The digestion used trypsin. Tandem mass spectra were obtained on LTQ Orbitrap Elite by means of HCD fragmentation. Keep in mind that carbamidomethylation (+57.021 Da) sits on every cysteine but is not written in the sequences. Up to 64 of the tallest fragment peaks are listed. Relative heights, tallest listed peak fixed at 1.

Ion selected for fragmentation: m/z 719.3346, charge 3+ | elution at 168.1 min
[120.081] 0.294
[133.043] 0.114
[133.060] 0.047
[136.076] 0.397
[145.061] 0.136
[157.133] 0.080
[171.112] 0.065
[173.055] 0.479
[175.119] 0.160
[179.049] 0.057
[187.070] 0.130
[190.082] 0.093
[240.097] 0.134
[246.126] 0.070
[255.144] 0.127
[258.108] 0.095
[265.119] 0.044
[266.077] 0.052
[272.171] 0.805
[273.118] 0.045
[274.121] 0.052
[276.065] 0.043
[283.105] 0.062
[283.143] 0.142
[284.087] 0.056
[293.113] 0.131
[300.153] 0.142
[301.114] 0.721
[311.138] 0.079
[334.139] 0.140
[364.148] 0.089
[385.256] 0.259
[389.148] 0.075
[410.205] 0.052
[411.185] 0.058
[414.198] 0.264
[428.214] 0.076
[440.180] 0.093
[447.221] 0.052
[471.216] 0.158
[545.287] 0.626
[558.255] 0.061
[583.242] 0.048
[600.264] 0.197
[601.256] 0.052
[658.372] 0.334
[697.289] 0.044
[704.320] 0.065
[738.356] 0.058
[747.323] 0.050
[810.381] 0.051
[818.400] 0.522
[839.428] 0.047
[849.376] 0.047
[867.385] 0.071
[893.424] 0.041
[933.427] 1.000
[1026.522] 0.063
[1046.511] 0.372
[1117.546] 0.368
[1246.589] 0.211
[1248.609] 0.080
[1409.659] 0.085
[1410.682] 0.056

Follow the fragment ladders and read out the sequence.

The uncharged mass of the precursor at m/z 719.3346 (3+) is 2154.982 Da.

The y ions, taken from the C-terminus, build up from water plus a proton (19.018):
y1 175.119: +156.101 = R
y2 272.171: +97.052 = P
y3 385.256: +113.085 = L/I
y4 545.287: +160.031 = C(+57.02)
y5 658.372: +113.085 = L/I
y6 818.400: +160.028 = C(+57.02)
y7 933.427: +115.027 = D
y8 1046.511: +113.084 = L/I
y9 1117.546: +71.035 = A
y10 1246.589: +129.043 = E
y11 1409.659: +163.070 = Y
From: last y ion; to: whole peptide (MH+); difference: 746.33 = a stretch of undetermined residues

Start at 1.007 (a proton) and follow the b series from the N-terminus:
b(n) 173.055: +172.048 = a gap, perhaps D + G
b(n) 301.114: +128.059 = Q
b(n) 414.198: +113.084 = L/I
b(n) 471.216: +57.018 = G
b(n) 600.264: +129.048 = E
b(n) 747.323: +147.059 = F

Combined: <gap 172.048>QLGEFYEALDCLCLPR. These steps give only the mass of each gap. Read L as L or I.

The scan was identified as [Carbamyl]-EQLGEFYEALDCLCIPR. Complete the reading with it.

[Carbamyl]-E accounts for the 172.048 gap (calc. 172.048).
Its calculated mass is 2154.971 Da, and the precursor gives 2154.982.

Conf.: probable
Fragment assignments: 175.12 y1 | 272.17 y2 | 385.26 y3 | 545.29 y4 | 658.37 y5 | 818.40 y6 | 933.43 y7 | 1046.51 y8 | 1117.55 y9 | 1246.59 y10 | 1409.66 y11 | 173.06 b1 | 301.11 b2 | 414.20 b3 | 471.22 b4 | 600.26 b5 | 747.32 b6 | 255.14 y2-NH3 | 283.11 b2-H2O | 284.09 b2-NH3 | 145.06 a1 | 273.12 a2 | 171.11 int LG | 187.07 int GE | 246.13 int CL-CO | 265.12 int YE-CO | 274.12 int CL | 276.07 int DC | 283.14 int FY-CO | 293.11 int YE | 300.15 int LGE | 311.14 int FY | 334.14 int GEF | 364.15 int YEA | 389.15 int LDC | 428.21 int QLGE | 440.18 int EFY | 447.22 int LGEF | 120.08 F immonium | 133.04 C(cam) immonium | 136.08 Y immonium